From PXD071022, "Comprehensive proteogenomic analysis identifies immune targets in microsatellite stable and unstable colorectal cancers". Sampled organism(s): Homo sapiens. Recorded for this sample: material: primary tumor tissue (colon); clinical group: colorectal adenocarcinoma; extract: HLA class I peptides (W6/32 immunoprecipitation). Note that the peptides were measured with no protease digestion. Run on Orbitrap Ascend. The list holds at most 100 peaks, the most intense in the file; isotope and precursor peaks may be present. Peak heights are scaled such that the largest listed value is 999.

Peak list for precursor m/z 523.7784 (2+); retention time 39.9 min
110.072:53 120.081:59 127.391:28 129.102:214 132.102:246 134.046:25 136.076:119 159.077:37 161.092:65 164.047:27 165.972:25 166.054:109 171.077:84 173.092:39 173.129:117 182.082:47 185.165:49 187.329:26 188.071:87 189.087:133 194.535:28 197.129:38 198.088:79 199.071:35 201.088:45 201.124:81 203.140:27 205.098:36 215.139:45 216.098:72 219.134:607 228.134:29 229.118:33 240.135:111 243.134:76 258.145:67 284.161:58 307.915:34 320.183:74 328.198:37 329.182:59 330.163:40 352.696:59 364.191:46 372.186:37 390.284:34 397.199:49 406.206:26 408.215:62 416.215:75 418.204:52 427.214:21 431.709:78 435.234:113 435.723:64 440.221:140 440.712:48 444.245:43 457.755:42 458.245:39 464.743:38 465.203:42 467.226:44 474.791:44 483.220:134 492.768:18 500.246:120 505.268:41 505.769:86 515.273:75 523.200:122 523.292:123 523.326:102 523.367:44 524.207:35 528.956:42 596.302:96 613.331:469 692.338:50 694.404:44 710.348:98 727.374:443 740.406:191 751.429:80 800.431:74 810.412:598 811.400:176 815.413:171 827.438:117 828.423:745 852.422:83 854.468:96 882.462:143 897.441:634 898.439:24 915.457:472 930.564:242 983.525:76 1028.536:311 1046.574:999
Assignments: 132.102 y1, 219.134 y2, 320.183 y3, 258.145 b2, 329.182 b3, 500.246 b5, 613.331 b6, 727.374 b7, 364.191 b7(2+), 828.423 b8, 915.457 b9, 201.124 y2-H2O, 416.215 y4-H2O, 240.135 b2-H2O, 483.220 b5-NH3, 596.302 b6-NH3, 710.348 b7-NH3, 810.412 b8-H2O, 811.400 b8-NH3, 897.441 b9-H2O, 800.431 a8, 161.092 internal-TS-CO, 171.077 internal-TS-H2O, 173.092 internal-EA-CO, 189.087 internal-TS, 198.088 internal-NT-H2O, 201.088 internal-EA, 216.098 internal-NT, 228.134 internal-NI, 898.439 b9-H2O M+1
Peptide: KEAGNINTSL
Assignment confidence: confident, 99%
Mods: none
Formula: C43H75N13O17
Share of listed intensity explained: 50%
Bond coverage: 7 of 9
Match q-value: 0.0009
Protein match: Kinesin-like protein KIF20A (KIF20A, O95235)
Residues: 425-434
Organism: Homo sapiens
Measured neutral mass: 1045.542 Da